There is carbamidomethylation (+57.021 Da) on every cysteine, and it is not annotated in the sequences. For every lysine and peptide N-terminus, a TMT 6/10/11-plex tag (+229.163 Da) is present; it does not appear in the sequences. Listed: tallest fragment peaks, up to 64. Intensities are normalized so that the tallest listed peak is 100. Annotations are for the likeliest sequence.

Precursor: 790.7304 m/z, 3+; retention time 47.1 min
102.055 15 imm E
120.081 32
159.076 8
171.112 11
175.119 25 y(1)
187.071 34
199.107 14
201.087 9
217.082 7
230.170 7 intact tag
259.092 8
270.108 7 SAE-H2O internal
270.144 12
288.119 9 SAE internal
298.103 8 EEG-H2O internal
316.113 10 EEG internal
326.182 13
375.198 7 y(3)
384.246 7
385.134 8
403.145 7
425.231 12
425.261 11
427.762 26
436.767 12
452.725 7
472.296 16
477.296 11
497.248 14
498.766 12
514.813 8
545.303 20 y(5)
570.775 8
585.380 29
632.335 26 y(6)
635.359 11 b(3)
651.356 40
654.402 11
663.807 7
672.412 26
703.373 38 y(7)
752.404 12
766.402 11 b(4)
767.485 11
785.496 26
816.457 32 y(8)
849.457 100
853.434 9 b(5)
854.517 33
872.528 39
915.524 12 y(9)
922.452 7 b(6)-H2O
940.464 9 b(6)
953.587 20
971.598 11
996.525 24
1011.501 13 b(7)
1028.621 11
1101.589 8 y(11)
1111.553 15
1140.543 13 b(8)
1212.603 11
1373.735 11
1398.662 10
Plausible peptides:
* LYEMSSAEEGEVLASGLAER (confidence 98%)
Elemental formula: C98[13C]4H165N24[15N]O37S
Monoisotopic mass: 2369.1623 Da
Bond coverage: 14 of 19
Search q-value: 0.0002
Looks chimeric with: EIISLSVGETDFPTPEHIR, charge 3, m/z 790.43; its peaks: 425.261 = y(3), 472.296 = b(2), 585.380 = b(3), 651.356 = y(5), 672.412 = b(4), 752.404 = y(6), 785.496 = b(5), 849.457 = y(7), 872.528 = b(6), 971.598 = b(7), 996.525 = y(8), 1028.621 = b(8), 1111.553 = y(9), 1212.603 = y(10), 1373.735 = b(11), 1398.662 = y(12)

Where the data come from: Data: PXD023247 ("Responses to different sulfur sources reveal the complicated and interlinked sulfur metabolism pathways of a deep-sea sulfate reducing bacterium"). The sample derives from Oceanidesulfovibrio marinus. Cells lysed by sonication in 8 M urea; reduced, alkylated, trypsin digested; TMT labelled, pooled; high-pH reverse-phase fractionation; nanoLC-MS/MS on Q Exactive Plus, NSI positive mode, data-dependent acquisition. The sample: run type: fraction series; strain: CS1; material: cells. The peptides result from digestion with trypsin. MS2 spectra: HCD, acquired on Q Exactive Plus.